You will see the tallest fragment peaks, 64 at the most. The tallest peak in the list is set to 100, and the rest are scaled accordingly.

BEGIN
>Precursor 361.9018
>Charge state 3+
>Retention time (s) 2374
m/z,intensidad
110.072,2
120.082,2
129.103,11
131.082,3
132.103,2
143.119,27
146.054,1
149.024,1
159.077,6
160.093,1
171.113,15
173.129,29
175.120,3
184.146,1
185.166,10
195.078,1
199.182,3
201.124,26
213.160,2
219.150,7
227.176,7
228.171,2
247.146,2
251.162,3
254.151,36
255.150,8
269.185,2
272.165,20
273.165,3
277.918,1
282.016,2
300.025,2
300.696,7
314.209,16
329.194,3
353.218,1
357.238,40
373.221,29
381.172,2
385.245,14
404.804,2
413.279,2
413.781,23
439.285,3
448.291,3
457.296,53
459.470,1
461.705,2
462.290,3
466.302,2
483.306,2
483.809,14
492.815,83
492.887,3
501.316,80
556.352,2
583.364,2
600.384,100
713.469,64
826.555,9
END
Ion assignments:
* 373.221 = y3 +RTP
* 501.316 = y4 +K
* 251.162 = y4 2+
* 600.384 = y5 +V
* 300.696 = y5 2+
* 713.469 = y6 +L
* 357.238 = y6 2+
* 826.555 = y7 +L
* 413.781 = y7 2+
* 457.296 = y8 2+ +S
* 492.815 = y9 2+ +A
* 171.113 = b2 +VA
* 483.306 = y4-H2O
* 583.364 = y5-NH3
* 448.291 = y8-H2O 2+
* 483.809 = y9-H2O 2+
* 353.218 = b4-H2O
* 466.302 = b5-H2O
* 143.119 = a2
* 131.082 = internal AS-CO
* 159.077 = internal AS
* 173.129 = internal SL-CO
* 185.166 = internal LV-CO
* 199.182 = internal LL-CO
* 201.124 = internal SL
* 213.160 = internal LV
* 227.176 = internal LL
* 228.171 = internal VK
* 314.209 = internal SLL
* 385.245 = internal ASLL
* 413.279 = internal SLLV
Call: VASLLVKRTP (prob. 0.99)
Elemental formula: C49H90N14O13 | Theoretical neutral mass: 1082.6812 Da | Precursor error: +2.2 ppm | Cleavages seen: 7 of 9 | Protein's organism: Homo sapiens | Measured neutral mass: 1082.684 Da | Stretches of unproven order: R8-P10

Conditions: Organism(s): Homo sapiens. Fragmentation by HCD.